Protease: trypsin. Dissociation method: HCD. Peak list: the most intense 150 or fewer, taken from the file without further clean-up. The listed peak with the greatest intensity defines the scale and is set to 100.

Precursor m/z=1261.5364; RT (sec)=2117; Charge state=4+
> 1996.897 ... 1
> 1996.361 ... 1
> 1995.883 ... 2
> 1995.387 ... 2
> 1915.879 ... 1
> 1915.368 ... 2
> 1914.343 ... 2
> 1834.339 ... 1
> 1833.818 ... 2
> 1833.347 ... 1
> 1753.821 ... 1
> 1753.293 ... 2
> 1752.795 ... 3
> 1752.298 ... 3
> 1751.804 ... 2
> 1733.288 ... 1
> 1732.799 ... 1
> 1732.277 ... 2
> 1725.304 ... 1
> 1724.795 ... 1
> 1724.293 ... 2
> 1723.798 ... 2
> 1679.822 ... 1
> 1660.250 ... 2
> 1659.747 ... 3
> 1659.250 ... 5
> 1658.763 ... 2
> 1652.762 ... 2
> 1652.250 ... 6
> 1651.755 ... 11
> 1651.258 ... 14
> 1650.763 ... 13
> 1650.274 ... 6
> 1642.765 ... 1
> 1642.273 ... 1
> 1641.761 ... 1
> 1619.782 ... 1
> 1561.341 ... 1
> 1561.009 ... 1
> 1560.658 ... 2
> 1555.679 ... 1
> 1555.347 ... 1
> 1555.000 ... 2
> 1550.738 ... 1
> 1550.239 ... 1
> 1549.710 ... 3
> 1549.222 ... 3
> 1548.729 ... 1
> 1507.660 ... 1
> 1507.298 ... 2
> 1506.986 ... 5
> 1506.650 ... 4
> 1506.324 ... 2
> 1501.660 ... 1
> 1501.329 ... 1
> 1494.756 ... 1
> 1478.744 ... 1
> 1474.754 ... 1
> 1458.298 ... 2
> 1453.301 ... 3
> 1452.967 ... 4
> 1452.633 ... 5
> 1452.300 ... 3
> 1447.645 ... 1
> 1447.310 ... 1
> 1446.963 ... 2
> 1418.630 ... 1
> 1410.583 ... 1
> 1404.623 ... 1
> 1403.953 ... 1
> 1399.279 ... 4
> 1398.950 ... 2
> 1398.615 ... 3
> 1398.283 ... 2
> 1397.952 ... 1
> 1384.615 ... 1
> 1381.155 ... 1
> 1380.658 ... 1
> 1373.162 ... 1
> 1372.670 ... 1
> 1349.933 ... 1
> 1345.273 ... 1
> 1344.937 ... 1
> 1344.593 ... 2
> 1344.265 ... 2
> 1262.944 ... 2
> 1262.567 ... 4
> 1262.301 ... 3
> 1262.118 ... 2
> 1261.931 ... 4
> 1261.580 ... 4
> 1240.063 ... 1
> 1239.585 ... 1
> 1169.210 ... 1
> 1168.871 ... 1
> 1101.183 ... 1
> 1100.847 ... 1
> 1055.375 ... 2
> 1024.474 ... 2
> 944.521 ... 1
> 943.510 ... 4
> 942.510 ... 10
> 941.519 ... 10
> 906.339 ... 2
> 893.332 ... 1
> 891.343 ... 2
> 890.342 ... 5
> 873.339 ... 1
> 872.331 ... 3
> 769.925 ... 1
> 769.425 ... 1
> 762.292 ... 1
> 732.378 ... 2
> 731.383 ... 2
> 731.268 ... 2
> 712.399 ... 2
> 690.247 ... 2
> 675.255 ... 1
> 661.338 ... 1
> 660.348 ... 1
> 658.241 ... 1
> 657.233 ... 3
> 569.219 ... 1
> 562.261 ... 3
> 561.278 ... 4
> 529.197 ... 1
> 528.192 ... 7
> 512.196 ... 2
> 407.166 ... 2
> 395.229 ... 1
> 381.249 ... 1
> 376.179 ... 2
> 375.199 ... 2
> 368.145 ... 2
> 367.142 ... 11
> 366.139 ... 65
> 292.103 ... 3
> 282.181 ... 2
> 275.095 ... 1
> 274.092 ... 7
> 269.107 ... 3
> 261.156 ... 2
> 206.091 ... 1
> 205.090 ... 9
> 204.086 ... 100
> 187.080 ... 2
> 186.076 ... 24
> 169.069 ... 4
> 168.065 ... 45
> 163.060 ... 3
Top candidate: MHYDQSQPPYYNVTAM[Oxidation]NVPIAVWNGGK, glycosylated (about 1947 Da of glycan, composition uncertain) - fairly high
Fragment annotation:
HexNAc-2H2O oxonium 168.065
HexNAc-2H2O oxonium M+1 169.069
HexNAc-H2O oxonium 186.076
HexNAc-H2O oxonium M+1 187.080
HexNAc oxonium 204.086
HexNAc oxonium M+1 205.090
HexNAc oxonium M+2 206.091
y3 261.156
b2 269.107
int. PIA 282.181
HexHexNAc oxonium 366.139
HexHexNAc oxonium M+1 367.142
HexHexNAc oxonium M+2 368.145
y4 375.199
int. VPIA 381.249
Hex2HexNAc oxonium 528.192
Hex2HexNAc oxonium M+1 529.197
y5 561.278
y6 660.348
b5 675.255
y7 731.383
b6 762.292
b7-H2O 872.331
b7-H2O M+1 873.339
b7 890.342
b7 M+1 891.343
y9 941.519
Y0(2+) 1548.729
Y0(2+) M+1 1549.222
Y1(2+) 1650.274
Y1(2+) M+1 1650.763
Y1(2+) M+2 1651.258
Y1(2+) M+3 1651.755
Y2(2+) 1751.804
Y2(2+) M+1 1752.298
Y2(2+) M+2 1752.795
Y2(2+) M+3 1753.293